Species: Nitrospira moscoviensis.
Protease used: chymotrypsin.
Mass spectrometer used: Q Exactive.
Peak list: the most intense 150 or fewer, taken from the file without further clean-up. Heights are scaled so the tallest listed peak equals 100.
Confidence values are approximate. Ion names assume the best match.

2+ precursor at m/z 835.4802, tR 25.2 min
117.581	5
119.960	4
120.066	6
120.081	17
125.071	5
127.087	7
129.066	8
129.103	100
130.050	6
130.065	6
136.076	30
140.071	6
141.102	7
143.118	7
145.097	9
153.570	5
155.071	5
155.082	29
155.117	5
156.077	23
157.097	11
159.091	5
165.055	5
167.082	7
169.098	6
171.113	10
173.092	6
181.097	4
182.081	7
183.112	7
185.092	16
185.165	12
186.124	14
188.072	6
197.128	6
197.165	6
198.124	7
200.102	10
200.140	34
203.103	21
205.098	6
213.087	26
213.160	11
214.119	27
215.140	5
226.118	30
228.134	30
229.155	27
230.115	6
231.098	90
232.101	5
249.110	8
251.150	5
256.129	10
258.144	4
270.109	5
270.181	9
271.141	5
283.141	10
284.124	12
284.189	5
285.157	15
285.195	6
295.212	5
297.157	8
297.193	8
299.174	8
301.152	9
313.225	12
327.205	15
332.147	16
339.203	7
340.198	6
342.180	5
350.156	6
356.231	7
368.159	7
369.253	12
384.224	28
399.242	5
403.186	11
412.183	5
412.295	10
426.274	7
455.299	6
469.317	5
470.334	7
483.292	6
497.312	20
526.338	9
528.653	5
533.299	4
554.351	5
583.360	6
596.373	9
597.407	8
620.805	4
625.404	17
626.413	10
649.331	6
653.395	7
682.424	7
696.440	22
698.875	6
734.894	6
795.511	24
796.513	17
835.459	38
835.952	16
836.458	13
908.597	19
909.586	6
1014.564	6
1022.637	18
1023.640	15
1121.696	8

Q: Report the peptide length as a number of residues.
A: The peptide has 18 residues.

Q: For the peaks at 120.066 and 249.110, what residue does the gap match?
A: The gap is 129.044, which matches glutamate (E), residue mass 129.043.

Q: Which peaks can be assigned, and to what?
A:
120.07,y1
183.11,b2-NH3
200.10,internal GAA
200.14,b2
214.12,internal VGG
228.13,internal GVA
231.10,y2-H2O
232.10,y2-H2O isotope
249.11,y2
270.18,internal IVG
271.14,internal NVG
285.16,internal GGVA
295.21,b3-H2O
299.17,internal VGAA
301.15,internal GAAT
313.23,b3
327.21,internal VIN
332.15,y3-H2O
342.18,internal NVGA
350.16,y3
384.22,internal INVG
403.19,y4-H2O
412.30,b4
426.27,internal VINV
469.32,b5
526.34,b6
597.41,a7
625.40,b7
626.41,b7 isotope
696.44,b8
795.51,b9
796.51,b9 isotope
908.60,b10
1022.64,b11
1023.64,b11 isotope
1121.70,b12

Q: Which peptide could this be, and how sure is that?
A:
  AKIVGGVAVINVGAATET (0.99)

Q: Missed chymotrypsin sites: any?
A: No missed cleavages.

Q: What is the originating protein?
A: Chaperonin GroEL (groEL, A0A0K2G9S5), residues 369 to 386.